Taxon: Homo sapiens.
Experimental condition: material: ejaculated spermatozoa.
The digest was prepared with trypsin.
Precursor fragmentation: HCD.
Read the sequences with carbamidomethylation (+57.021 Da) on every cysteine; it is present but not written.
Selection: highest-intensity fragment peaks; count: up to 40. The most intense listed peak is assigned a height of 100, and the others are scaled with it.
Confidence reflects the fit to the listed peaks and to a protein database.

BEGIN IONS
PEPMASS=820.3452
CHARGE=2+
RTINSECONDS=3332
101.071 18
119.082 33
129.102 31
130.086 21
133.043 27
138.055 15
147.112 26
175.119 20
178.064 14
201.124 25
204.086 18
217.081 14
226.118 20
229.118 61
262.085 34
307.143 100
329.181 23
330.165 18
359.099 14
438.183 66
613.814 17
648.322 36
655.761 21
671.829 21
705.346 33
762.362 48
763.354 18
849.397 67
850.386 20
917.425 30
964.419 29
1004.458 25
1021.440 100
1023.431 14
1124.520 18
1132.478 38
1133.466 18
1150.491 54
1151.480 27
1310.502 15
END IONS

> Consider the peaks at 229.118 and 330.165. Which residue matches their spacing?
The gap equals 101.047 and corresponds to threonine (T), which has a residue mass of 101.048.

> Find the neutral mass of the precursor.
1638.676 Da, obtained as 2 × (m/z − 1.00728).

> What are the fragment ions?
{"y1": 147.112, "y2": 307.143, "y3": 438.183, "y5": 648.322, "y6": 705.346, "y7": 762.362, "y8": 849.397, "y9": 964.419, "y10": 1021.440, "y11": 1150.491, "y12": 1310.502, "y12++": 655.761, "b2": 229.118, "b3": 330.165, "y1-H2O": 129.102, "y1-NH3": 130.086, "y11-H2O": 1132.478, "y11-NH3": 1133.466, "a2": 201.124, "internal DT": 217.081, "internal TC": 262.085, "Imm-C(cam)": 133.043}

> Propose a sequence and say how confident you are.
IDTCQ(+0.98)GDSGGPLMCK - very high, 99%

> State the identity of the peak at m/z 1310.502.
Peak at m/z 1310.502, assigned y12: the last 12 residues (CQGDSGGPLMCK), charge 1+.

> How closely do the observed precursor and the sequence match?
The calculated m/z equals 820.3417; accordingly, the error equals +4.3 ppm.

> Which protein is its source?
Acrosin (ACR, P10323), residues 233 to 247.

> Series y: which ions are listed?
y1, y2, y3, y5, y6, y7, y8, y9, y10, y11 and y12.